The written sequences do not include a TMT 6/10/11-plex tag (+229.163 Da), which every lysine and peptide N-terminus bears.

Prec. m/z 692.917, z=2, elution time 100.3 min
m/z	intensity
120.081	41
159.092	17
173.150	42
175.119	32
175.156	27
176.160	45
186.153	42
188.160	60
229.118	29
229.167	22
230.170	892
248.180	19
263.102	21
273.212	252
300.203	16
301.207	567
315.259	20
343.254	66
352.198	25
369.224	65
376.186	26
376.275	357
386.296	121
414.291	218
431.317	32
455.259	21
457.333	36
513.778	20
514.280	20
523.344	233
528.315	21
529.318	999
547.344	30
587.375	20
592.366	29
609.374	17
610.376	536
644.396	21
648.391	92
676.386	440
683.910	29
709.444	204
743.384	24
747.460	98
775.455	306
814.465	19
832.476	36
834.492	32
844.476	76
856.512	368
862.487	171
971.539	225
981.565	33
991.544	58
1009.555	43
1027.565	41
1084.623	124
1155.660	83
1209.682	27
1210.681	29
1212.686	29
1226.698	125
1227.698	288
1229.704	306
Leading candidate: AIDFVSFK 99%
PTMs: only the fixed ones
Monoisotopic mass: 1383.8168 Da
Intensity explained: 79%
Backbone bonds with an ion: 7 of 7
Observed mass: 1383.819 Da
Identified fragments:
ion	m/z
b3	529.318
cleaved tag	230.170
b1	301.207
y3	610.376
b4	676.386
y5	856.512
y1	376.275
b5	775.455
a1	273.212
y2	523.344
y6	971.539
b2	414.291
y4	709.444
b6	862.487
y7	1084.623
a2	386.296
a5	747.460
a4	648.391
b6-H2O	844.476
b7-H2O	991.544
b7	1009.555
immonium F	120.081
a7	981.565
a6	834.492
int(ID)	229.118
parent-H2O²⁺	683.910
y3-H2O	592.366
int(IDF)	376.186
int(DF)	263.102

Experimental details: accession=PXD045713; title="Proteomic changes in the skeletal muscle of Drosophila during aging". Species of origin: Drosophila melanogaster. Sample details: run type: fraction series; strain: w1118; material: thorax (skeletal muscle), male; mixed conditions: age 1 week and 8 weeks; fraction: 7. The protease used was trypsin. The instrument in this experiment was Orbitrap Fusion; ions were fragmented by HCD.